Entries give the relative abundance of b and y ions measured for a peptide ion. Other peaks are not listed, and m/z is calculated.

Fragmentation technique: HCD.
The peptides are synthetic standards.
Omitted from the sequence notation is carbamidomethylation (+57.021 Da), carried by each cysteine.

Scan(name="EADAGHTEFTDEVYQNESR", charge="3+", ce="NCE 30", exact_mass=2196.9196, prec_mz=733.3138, ms2=[(175.119, 10, "y_1"), (201.087, 4, "b_2"), (262.151, 15, "y_2"), (317.151, 3, "y_5++"), (391.194, 7, "y_3"), (398.683, 12, "y_6++"), (448.217, 2, "y_7++"), (505.237, 39, "y_4"), (530.223, 2, "b_10++"), (581.231, 5, "b_6"), (587.736, 8, "b_11++"), (633.295, 45, "y_5"), (652.257, 5, "b_12++"), (682.279, 3, "b_7"), (796.358, 100, "y_6"), (811.322, 7, "b_8"), (895.427, 18, "y_7"), (958.390, 9, "b_9"), (1024.469, 7, "y_8"), (1059.438, 4, "b_10"), (1139.496, 4, "y_9"), (1174.465, 9, "b_11"), (1240.544, 2, "y_10"), (1303.507, 21, "b_12"), (1402.576, 7, "b_13")])

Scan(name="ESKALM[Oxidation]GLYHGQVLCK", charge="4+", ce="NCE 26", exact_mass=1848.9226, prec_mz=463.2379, ms2=[(147.113, 8, "y_1"), (217.082, 1, "b_2"), (307.143, 12, "y_2"), (392.206, 4, "y_10+++"), (420.228, 21, "y_3"), (421.221, 17, "y_7++"), (441.218, 6, "y_11+++"), (478.913, 1, "y_12+++"), (502.753, 33, "y_8++"), (519.296, 9, "y_4"), (545.290, 5, "y_14+++"), (559.295, 10, "y_9++"), (574.301, 8, "y_15+++"), (587.805, 100, "y_10++"), (661.323, 14, "y_11++"), (666.324, 1, "b_12++"), (704.376, 19, "y_6"), (753.384, 2, "y_13++"), (841.435, 5, "y_7"), (1004.498, 4, "y_8")])

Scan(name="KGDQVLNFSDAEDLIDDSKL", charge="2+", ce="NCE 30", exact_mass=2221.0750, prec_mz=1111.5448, ms2=[(260.197, 73, "y_2"), (301.151, 47, "b_3"), (347.229, 100, "y_3"), (429.209, 21, "b_4"), (462.256, 57, "y_4"), (528.278, 82, "b_5"), (577.283, 95, "y_5"), (588.288, 22, "b_11++"), (641.362, 90, "b_6"), (652.810, 20, "b_12++"), (690.367, 30, "y_6"), (710.323, 44, "b_13++"), (755.405, 40, "b_7"), (766.865, 23, "b_14++"), (803.451, 50, "y_7"), (902.473, 49, "b_8"), (918.478, 20, "y_8"), (1045.997, 46, "b_19++"), (1104.532, 61, "b_10"), (1118.558, 41, "y_10"), (1320.617, 24, "y_12")])

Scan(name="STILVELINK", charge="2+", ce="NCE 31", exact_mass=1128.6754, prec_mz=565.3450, ms2=[(147.113, 17, "y_1"), (189.087, 30, "b_2"), (261.156, 30, "y_2"), (302.171, 28, "b_3"), (358.221, 3, "y_6++"), (374.240, 15, "y_3"), (414.763, 2, "y_7++"), (415.255, 16, "b_4"), (471.305, 4, "y_8++"), (487.324, 13, "y_4"), (514.324, 4, "b_5"), (616.366, 43, "y_5"), (643.366, 3, "b_6"), (715.435, 100, "y_6"), (828.519, 86, "y_7"), (941.603, 32, "y_8")])

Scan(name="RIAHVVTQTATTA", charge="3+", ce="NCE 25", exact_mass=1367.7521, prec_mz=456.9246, ms2=[(191.103, 79, "y_2"), (239.648, 22, "b_4++"), (289.182, 32, "b_5++"), (338.716, 14, "b_6++"), (389.240, 17, "b_7++"), (453.269, 57, "b_8++"), (478.288, 40, "b_4"), (503.793, 100, "b_9++"), (539.312, 68, "b_10++"), (577.357, 24, "b_5"), (589.836, 45, "b_11++"), (640.359, 20, "b_12++"), (676.425, 27, "b_6")])

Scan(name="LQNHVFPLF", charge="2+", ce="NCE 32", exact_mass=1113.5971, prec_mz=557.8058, ms2=[(166.086, 54, "y_1"), (242.150, 3, "b_2"), (279.170, 9, "y_2"), (296.664, 4, "b_5++"), (370.198, 12, "b_6++"), (376.223, 23, "y_3"), (418.724, 25, "b_7++"), (493.252, 19, "b_4"), (523.292, 3, "y_4"), (592.320, 43, "b_5"), (739.389, 100, "b_6"), (836.441, 8, "b_7"), (949.525, 19, "b_8")])

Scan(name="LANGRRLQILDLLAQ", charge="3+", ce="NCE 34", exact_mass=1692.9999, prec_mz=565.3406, ms2=[(147.076, 39, "y_1"), (185.128, 1, "b_2"), (218.114, 18, "y_2"), (455.272, 1, "b_8++"), (511.815, 1, "b_9++"), (512.294, 1, "b_5"), (568.357, 2, "b_10++"), (625.870, 100, "b_11++"), (682.412, 50, "b_12++"), (738.954, 60, "b_13++"), (774.473, 32, "b_14++")])

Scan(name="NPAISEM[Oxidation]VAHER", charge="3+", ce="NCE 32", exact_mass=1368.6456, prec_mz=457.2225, ms2=[(175.119, 20, "y_1"), (212.103, 24, "b_2"), (221.114, 11, "y_3++"), (256.632, 8, "y_4++"), (283.140, 11, "b_3"), (304.162, 16, "y_2"), (306.167, 4, "y_5++"), (379.684, 21, "y_6++"), (396.224, 2, "b_4"), (441.220, 60, "y_3"), (444.206, 15, "y_7++"), (487.722, 100, "y_8++"), (512.258, 91, "y_4"), (544.264, 24, "y_9++"), (579.782, 18, "y_10++"), (611.326, 37, "y_5"), (628.309, 1, "y_11++"), (758.361, 14, "y_6"), (887.404, 5, "y_7"), (974.436, 21, "y_8")])

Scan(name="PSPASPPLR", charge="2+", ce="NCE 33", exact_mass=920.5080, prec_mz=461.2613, ms2=[(175.119, 12, "y_1"), (185.092, 38, "b_2"), (241.658, 6, "y_4++"), (285.174, 2, "y_5++"), (353.182, 4, "b_4"), (369.219, 100, "y_7++"), (385.256, 8, "y_3"), (412.735, 7, "y_8++"), (440.214, 2, "b_5"), (482.309, 59, "y_4"), (569.341, 76, "y_5"), (640.378, 49, "y_6"), (737.430, 92, "y_7"), (824.462, 30, "y_8")])

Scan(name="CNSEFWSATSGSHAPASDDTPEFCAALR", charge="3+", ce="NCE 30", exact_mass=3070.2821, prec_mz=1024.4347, ms2=[(175.119, 7, "y_1"), (275.081, 60, "b_2"), (288.203, 4, "y_2"), (359.240, 4, "y_3"), (362.113, 30, "b_3"), (482.239, 6, "y_8++"), (491.155, 31, "b_4"), (590.308, 6, "y_5"), (638.224, 15, "b_5"), (737.376, 20, "y_6"), (775.351, 7, "y_14++"), (824.303, 5, "b_6"), (879.399, 6, "y_16++"), (963.472, 61, "y_8"), (994.942, 16, "y_19++"), (1045.466, 30, "y_20++"), (1064.519, 46, "y_9"), (1080.984, 36, "y_21++"), (1124.500, 100, "y_22++"), (1179.546, 8, "y_10"), (1217.540, 76, "y_23++"), (1291.074, 43, "y_24++"), (1294.573, 7, "y_11"), (1355.596, 16, "y_25++"), (1381.605, 11, "y_12"), (1399.112, 20, "y_26++"), (1549.695, 70, "y_14"), (1620.732, 14, "y_15")])